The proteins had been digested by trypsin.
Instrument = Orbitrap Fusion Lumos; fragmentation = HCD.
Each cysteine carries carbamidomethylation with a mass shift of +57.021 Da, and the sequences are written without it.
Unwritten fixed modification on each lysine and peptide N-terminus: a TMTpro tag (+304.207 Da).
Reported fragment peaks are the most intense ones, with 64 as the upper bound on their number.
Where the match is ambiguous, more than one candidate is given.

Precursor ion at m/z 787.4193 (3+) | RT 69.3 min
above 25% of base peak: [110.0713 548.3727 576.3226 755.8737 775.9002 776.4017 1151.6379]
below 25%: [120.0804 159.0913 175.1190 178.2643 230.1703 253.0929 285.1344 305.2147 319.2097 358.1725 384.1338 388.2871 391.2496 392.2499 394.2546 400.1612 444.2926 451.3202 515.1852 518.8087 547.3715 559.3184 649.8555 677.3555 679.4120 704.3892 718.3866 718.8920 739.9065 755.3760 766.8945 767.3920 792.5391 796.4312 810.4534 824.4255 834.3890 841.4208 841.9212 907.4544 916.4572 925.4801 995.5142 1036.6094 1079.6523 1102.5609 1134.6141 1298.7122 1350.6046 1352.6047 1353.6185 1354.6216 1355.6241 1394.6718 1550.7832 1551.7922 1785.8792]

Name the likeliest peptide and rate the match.
1) RVFITDDFHDMMPK: very strong

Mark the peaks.
m/z 110.07: imm H
m/z 120.08: imm F
m/z 253.09: internal HD
m/z 285.13: internal FH
m/z 305.21: cleaved tag
m/z 384.13: internal HDM
m/z 400.16: internal DFH
m/z 451.32: y1
m/z 515.19: internal DDFH
m/z 518.81: b6^2
m/z 548.37: y2
m/z 576.32: b7^2
m/z 649.86: b8^2
m/z 679.41: y3
m/z 718.39: b9^2
m/z 718.89: b9^2 M+1
m/z 766.89: b10-H2O^2
m/z 767.39: b10-NH3^2
m/z 775.90: b10^2
m/z 776.40: b10^2 M+1
m/z 810.45: y4
m/z 841.42: b11^2
m/z 841.92: b11^2 M+1
m/z 925.48: y5
m/z 1036.61: b6
m/z 1134.61: b7-NH3
m/z 1151.64: b7
m/z 1298.71: b8
m/z 1550.78: b10
m/z 1551.79: b10 M+1

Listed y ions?
y1, y2, y3, y4 and y5.

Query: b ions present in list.
b6, b7, b8, b9, b10 and b11.

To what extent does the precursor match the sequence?
Theory gives m/z 787.4177; the error is then +2.0 ppm.